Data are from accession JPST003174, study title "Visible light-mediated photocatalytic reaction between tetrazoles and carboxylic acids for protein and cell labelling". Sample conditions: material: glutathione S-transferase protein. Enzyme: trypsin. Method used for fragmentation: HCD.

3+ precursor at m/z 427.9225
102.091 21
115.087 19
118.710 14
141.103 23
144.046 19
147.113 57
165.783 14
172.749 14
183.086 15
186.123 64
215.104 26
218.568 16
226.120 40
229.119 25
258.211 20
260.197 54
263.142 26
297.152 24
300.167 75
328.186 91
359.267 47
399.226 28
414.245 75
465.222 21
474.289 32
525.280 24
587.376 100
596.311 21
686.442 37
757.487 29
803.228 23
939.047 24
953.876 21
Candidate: (cam)-KNPQAVLDVLK
Confidence: 0.75
Competing matches: K(cam)NPQAVLDVLK [0.15]
The doubt is over which residue is modified.
Identified fragments under the best match: 147.113: y1, 186.123: b1, 215.104: internal-DV, 226.120: internal-PQ, 229.119: internal-LD, 260.197: y2, 263.142: b4++, 300.167: b2, 328.186: internal-VLD, 359.267: y3, 399.226: internal-AVLD, 474.289: y4, 525.280: b4, 587.376: y5, 596.311: b5, 686.442: y6, 757.487: y7